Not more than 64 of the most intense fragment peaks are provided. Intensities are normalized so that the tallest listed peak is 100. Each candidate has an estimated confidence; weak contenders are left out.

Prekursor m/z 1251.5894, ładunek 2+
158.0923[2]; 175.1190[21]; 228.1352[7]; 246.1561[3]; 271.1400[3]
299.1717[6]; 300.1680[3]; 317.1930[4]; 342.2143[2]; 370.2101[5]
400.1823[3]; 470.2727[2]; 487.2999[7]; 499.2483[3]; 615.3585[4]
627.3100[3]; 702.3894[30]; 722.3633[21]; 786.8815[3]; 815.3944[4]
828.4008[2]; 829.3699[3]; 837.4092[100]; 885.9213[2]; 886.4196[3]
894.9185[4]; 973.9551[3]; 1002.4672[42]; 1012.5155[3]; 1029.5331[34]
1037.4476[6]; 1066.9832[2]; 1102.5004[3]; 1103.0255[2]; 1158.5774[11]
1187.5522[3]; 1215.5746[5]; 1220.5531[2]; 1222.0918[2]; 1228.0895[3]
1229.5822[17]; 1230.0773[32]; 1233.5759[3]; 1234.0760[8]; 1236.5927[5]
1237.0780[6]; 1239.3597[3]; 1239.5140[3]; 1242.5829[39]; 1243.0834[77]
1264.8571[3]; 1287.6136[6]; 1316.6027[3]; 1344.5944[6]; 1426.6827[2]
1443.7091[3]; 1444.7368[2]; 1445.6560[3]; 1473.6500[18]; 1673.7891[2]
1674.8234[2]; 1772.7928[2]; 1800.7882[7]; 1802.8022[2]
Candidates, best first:
1. GAVAAEGASDTEREEPTESQGLAAR: secure
Molecular formula: C100H164N32O43 | Calculated monoisotopic mass: 2501.1630 Da | Share of listed intensity explained: 82% | Precursor neutral mass: 2501.164 Da
Peak assignments: 158.0923 is y1-NH3; 175.1190 is y1; 228.1352 is b3; 246.1561 is y2; 299.1717 is b4; 300.1680 is y3-NH3; 317.1930 is y3; 342.2143 is a5; 370.2101 is b5; 470.2727 is y5-NH3; 487.2999 is y5; 499.2483 is b6; 615.3585 is y6; 627.3100 is b8; 702.3894 is y7; 722.3633 is y13(2+); 786.8815 is y14(2+); 828.4008 is y15-H2O(2+); 829.3699 is b10; 837.4092 is y15(2+); 885.9213 is y16-H2O(2+); 886.4196 is y16-NH3(2+); 894.9185 is y16(2+); 973.9551 is y18(2+); 1002.4672 is y19(2+); 1012.5155 is y10-NH3; 1029.5331 is y10; 1066.9832 is y20(2+); 1102.5004 is y21(2+); 1158.5774 is y11; 1187.5522 is y23(2+); 1215.5746 is b13; 1242.5829 is precursor-H2O(2+); 1243.0834 is precursor-NH3(2+); 1287.6136 is y12; 1316.6027 is a14; 1344.5944 is b14; 1426.6827 is y13-NH3; 1443.7091 is y13; 1445.6560 is a15; 1473.6500 is b15; 1673.7891 is y15; 1772.7928 is a18; 1800.7882 is b18

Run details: Sample conditions: run type: standard. Which fragmentation method? HCD. The peptides are synthetic standards.